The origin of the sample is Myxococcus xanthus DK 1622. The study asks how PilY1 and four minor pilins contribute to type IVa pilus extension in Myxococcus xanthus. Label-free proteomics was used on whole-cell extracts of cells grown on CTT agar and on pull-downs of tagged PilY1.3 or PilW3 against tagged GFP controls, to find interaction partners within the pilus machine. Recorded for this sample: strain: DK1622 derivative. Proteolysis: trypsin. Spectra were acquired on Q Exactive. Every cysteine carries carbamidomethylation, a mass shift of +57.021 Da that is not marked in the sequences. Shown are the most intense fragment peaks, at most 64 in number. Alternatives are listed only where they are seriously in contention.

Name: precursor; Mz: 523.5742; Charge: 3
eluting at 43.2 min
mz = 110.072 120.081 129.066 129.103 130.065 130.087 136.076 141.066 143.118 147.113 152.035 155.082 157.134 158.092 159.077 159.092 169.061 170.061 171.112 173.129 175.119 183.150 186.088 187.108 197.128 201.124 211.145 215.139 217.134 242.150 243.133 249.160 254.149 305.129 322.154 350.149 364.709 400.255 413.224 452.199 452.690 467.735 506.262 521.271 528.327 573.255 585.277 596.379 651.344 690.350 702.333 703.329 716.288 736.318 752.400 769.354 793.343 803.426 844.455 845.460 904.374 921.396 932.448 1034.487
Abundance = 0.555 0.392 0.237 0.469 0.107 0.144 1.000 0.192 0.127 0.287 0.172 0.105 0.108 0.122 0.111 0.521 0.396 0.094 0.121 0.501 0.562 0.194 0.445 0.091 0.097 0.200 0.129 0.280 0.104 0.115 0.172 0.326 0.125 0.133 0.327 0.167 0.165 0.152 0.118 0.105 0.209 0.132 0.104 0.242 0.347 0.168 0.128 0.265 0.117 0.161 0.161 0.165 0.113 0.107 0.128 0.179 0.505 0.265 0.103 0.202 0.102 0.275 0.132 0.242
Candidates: {"GQWYLQGYCHTR": "99%"}
Calculated monoisotopic mass: 1567.6990 Da
Mass error: +1.1 ppm
Bonds covered: 8 of 11
Observed mass: 1567.701 Da
Peak identities:
imm(H) 110.072
imm(Y) 136.076
a2+ 158.092
imm(W) 159.092
b2-NH3+ 169.061
y1+ 175.119
b2+ 186.088
y3+ 413.224
y7-H2O++ 452.199
y7-NH3++ 452.690
y4+ 573.255
y5+ 736.318
y6+ 793.343
y7-NH3+ 904.374
y7+ 921.396
y8+ 1034.487